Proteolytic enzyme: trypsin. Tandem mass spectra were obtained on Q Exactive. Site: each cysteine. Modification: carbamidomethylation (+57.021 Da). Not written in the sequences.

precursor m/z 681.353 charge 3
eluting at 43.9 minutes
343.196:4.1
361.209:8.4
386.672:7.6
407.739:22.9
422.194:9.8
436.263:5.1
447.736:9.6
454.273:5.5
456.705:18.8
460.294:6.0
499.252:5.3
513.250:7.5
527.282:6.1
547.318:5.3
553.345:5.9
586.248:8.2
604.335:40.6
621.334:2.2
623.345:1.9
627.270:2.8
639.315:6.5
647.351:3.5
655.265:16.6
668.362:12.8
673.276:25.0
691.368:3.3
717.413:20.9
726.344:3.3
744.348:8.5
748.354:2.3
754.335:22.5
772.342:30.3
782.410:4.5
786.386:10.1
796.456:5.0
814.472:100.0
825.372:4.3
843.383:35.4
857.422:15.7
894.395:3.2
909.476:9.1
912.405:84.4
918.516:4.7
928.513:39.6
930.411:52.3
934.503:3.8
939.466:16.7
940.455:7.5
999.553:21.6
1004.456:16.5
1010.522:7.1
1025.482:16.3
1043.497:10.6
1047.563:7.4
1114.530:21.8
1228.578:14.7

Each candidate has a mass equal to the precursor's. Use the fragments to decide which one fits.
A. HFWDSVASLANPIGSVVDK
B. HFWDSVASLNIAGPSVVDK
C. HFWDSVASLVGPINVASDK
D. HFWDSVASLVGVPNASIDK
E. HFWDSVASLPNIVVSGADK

(A)
Counting the matched b and y ions gives 18 for A, 11 for B, 9 for C, 9 for D and 9 for E.

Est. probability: 99%
Peaks accounted for: {"814.472": "y8", "912.405": "b8-H2O", "930.411": "b8", "604.335": "y6", "928.513": "y9", "843.383": "b7", "772.342": "b6", "673.276": "b5", "407.739": "y8++", "754.335": "b6-H2O", "1114.530": "b10", "999.553": "y10", "717.413": "y7", "456.705": "b8-H2O++", "939.466": "b18-H2O++", "655.265": "b5-H2O", "1025.482": "b9-H2O", "1228.578": "b11", "1043.497": "b9", "422.194": "b7++", "744.348": "a6", "361.209": "y3", "586.248": "b4", "386.672": "b6++", "513.250": "b9-H2O++", "547.318": "y5", "796.456": "y8-H2O", "825.372": "b7-H2O", "343.196": "y3-H2O"}